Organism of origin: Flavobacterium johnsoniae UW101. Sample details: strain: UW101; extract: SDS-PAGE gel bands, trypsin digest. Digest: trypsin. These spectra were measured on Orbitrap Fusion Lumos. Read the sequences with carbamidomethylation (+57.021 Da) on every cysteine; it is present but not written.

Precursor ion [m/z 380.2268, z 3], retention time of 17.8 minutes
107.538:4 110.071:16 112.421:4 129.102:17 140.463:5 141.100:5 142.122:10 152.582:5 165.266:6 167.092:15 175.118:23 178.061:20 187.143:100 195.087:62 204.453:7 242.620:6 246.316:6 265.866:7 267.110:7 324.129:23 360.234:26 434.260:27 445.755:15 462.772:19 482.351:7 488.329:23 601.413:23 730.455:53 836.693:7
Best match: TIGHEIKGKR - 0.99
Chemical formula: C49H87N17O14
Monoisotopic mass: 1137.6618 Da
Explained intensity: 76%
Precursor neutral mass: 1137.659 Da
Peak assignments: 110.071 H immonium, 167.092 internal GH-CO, 175.118 y1, 187.143 a2, 195.087 internal GH, 267.110 internal HE, 324.129 internal GHE, 360.234 y3, 434.260 y7++, 462.772 y8++, 488.329 y4, 601.413 y5, 730.455 y6